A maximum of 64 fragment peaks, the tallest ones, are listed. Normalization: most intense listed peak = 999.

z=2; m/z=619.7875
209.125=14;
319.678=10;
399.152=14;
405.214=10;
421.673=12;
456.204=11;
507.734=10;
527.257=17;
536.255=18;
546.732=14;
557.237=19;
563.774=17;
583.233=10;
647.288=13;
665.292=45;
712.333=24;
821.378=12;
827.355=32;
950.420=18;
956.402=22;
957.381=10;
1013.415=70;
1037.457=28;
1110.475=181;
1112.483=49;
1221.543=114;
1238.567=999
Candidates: {"KPGEDFVC[Carbamidomethyl]MR": "firm"}
Modifications: carbamidomethylation on C8
Calculated mass: 1237.5584 Da
Error: +1.7 ppm
Backbone bonds with an ion: 5 of 9
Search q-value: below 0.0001
Protein: Probable sugar-binding periplasmic protein (BruAb2_0537, O06875)
Location: 283-292
Residues whose order the peaks leave open: F6-R10
Peak labels: 1238.567 precursor; 1110.475 y_9; 1013.415 y_8; 827.355 y_6; 712.333 y_5; 956.402 y_7; 546.732 y_9-H2O^2
Probable co-eluting peptide: SLSEGVEMTER, 2+, precursor 619.29. Ions: 405.214 y_3; 536.255 y_4; 665.292 y_5; 1037.457 y_9

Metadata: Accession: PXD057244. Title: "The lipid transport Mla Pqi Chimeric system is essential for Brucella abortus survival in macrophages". Sample organism: Brucella abortus. Sample details: material: cell lysate; extract: Strep-tag affinity pull-down of MpcA (MagStrep XT beads). Digestion of the proteins employed trypsin. The instrument was timsTOF Pro.